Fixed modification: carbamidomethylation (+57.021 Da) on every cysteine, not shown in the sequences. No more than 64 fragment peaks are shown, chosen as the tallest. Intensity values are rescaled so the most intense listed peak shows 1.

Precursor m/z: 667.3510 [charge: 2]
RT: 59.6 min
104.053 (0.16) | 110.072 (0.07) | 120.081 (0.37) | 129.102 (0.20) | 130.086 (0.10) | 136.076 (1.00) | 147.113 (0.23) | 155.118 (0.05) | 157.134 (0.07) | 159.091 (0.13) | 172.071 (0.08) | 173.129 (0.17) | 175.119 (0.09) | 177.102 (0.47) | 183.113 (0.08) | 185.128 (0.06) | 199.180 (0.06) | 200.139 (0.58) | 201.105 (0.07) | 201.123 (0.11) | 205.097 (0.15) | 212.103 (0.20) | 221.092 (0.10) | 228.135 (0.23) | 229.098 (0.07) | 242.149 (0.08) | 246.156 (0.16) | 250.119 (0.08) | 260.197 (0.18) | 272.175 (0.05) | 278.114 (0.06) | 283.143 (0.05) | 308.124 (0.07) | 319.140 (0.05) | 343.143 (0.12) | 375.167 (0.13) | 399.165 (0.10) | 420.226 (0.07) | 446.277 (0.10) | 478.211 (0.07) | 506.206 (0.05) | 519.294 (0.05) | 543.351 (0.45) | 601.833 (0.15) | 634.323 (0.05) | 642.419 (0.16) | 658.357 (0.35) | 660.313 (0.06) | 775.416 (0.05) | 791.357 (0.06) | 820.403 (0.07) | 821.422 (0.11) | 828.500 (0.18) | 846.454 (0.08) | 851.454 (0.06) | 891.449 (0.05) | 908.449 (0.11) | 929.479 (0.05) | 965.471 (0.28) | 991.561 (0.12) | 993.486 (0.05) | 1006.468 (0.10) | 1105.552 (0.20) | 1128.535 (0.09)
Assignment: MPNYWVPSVLK
Conf.: very high
Modified residues: none | Elemental formula: C64H96N14O15S | Theoretical neutral mass: 1332.6900 Da | Matched intensity: 40% | Protein: Acyl-CoA synthetase family member 3, mitochondrial (PSYICH_LOCUS14897, A0A9P0GLV9) | Position in protein: 544-554 | Protein's organism: Psylliodes chrysocephalus
Fragment annotation: 147.113 = y1 | 260.197 = y2 | 543.351 = y5 | 272.175 = y5^2 | 642.419 = y6 | 828.500 = y7 | 991.561 = y8 | 601.833 = y10^2 | 229.098 = b2 | 343.143 = b3 | 506.206 = b4 | 791.357 = b6 | 129.102 = y1-H2O | 130.086 = y1-NH3 | 201.105 = a2 | 478.211 = a4 | 375.167 = internal PNY | 660.313 = internal PNYWV | 104.053 = imm(M) | 136.076 = imm(Y) | 159.091 = imm(W)

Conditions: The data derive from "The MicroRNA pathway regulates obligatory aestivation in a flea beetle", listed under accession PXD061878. The origin of the sample is Psylliodes chrysocephalus. The protease used was trypsin. Fragmentation was carried out by HCD, with Q Exactive as the instrument.